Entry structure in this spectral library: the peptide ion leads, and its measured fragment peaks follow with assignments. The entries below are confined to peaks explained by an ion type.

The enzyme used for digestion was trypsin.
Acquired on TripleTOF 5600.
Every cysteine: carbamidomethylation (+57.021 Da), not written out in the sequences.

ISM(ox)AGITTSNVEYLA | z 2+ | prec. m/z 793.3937
136.08 (41%) imm Y
203.14 (22%) y2
301.15 (11%) internal SNV
330.15 (8%) b3-H2O
366.21 (8%) y3
448.22 (28%) a5
458.21 (9%) b5-H2O
476.21 (13%) b5
571.30 (18%) b6-H2O
589.30 (58%) b6
879.40 (13%) y8-NH3
896.44 (11%) y8
974.47 (11%) b10-H2O
992.47 (11%) b10
997.48 (36%) y9
1091.54 (25%) b11
1202.57 (5%) b12-H2O
1203.57 (11%) b12-NH3
1220.59 (100%) b12
1365.62 (19%) b13-H2O
1383.64 (25%) b13
Estimated probability: 0.99